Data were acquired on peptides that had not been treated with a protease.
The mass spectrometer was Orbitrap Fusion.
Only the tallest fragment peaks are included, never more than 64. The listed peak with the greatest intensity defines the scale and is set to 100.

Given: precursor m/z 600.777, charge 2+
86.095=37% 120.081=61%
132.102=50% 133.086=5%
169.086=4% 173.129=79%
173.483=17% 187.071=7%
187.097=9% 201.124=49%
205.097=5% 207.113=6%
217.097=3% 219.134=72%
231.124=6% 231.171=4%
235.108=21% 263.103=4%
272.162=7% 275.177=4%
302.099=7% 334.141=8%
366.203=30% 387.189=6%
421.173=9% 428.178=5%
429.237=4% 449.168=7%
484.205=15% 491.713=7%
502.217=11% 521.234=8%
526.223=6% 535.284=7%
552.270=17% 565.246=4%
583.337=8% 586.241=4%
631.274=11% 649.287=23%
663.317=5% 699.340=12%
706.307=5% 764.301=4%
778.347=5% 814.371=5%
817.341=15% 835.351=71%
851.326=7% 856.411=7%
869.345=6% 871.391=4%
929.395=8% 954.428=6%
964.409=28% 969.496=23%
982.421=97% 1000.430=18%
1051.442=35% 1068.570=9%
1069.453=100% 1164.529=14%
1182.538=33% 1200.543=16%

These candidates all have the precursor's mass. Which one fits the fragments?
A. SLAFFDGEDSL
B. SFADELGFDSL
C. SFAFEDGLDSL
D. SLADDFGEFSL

D = SLADDFGEFSL.

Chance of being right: 0.99
Labelled peaks: 86.095: immonium L/I, 120.081: immonium F, 132.102: y1, 173.129: a2, 187.071: AD internal, 201.124: b2, 205.097: FG internal, 207.113: FS-CO internal, 217.097: FS-H2O internal, 219.134: y2, 235.108: FS internal, 263.103: DF internal, 272.162: b3, 302.099: ADD internal, 334.141: FGE internal, 366.203: y3, 387.189: b4, 421.173: GEFS internal, 449.168: ADDF internal, 484.205: b5-H2O, 502.217: b5, 552.270: y5, 631.274: b6-H2O, 649.287: b6, 699.340: y6, 706.307: b7, 814.371: y7, 817.341: b8-H2O, 835.351: b8, 929.395: y8, 954.428: a9, 964.409: b9-H2O, 982.421: b9, 1000.430: y9, 1051.442: b10-H2O, 1069.453: b10, 1200.543: parent